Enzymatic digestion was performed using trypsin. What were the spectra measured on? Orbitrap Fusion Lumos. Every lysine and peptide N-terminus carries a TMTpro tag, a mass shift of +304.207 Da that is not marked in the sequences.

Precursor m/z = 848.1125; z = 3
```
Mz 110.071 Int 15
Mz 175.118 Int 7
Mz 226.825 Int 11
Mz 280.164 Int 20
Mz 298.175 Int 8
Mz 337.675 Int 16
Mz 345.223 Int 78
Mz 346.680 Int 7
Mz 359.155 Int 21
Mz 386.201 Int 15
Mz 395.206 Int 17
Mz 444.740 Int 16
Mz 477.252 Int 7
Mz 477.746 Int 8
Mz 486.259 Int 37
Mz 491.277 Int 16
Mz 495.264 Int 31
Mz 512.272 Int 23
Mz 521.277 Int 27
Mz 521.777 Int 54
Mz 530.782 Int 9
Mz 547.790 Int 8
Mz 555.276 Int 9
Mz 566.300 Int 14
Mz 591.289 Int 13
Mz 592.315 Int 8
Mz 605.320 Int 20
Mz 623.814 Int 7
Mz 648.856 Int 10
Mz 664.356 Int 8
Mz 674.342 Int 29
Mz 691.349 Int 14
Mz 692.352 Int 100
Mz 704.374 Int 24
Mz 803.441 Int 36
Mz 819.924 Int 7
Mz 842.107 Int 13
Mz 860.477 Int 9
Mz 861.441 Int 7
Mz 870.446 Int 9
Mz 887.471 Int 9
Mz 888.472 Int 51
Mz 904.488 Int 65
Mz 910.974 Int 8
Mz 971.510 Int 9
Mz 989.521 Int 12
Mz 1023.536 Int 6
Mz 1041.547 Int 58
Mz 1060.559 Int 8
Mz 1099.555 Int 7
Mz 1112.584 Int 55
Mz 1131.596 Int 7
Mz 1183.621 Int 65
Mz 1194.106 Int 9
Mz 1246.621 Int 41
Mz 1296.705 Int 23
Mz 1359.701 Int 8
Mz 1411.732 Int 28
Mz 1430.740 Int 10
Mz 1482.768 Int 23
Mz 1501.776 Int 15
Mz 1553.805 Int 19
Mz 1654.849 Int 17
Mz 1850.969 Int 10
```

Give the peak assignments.
175.12 (y1), 345.22 (y3), 591.29 (y5), 704.37 (y6), 803.44 (y7), 904.49 (y8), 1041.55 (y9), 521.28 (y9^2), 1112.58 (y10), 1183.62 (y11), 592.32 (y11^2), 1296.71 (y12), 648.86 (y12^2), 1411.73 (y13), 1482.77 (y14), 1553.81 (y15), 1654.85 (y16), 1850.97 (y18), 491.28 (b2), 605.32 (b3), 692.35 (b4), 888.47 (b6), 989.52 (b7), 1060.56 (b8), 1131.60 (b9), 1246.62 (b10), 1359.70 (b11), 1430.74 (b12), 1501.78 (b13), 819.92 (b14^2), 870.45 (b15^2), 1099.56 (b19^2), 887.47 (y8-NH3), 1023.54 (y9-H2O), 512.27 (y9-H2O^2), 547.79 (y10-H2O^2), 674.34 (b4-H2O), 971.51 (b7-H2O), 861.44 (b15-H2O^2), 910.97 (b16-H2O^2), 664.36 (a4), 860.48 (a6), 842.11 (prec-H2O^3), 280.16 (int. PVT-H2O), 298.18 (int. PVT), 359.16 (int. TAAD), 555.28 (int. PVTAAD), 110.07 (immonium H)

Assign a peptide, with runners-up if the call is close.
1. ADNSPVTAADIAAHTVIMDGLR: 99%

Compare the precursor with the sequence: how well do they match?
Error in ppm: -1.0 (calculated m/z 848.1133).

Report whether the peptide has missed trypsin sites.
Count: 0.

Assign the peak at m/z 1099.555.
m/z 1099.555: b19^2, the first 19 residues (ADNSPVTAADIAAHTVIMD), charge 2+.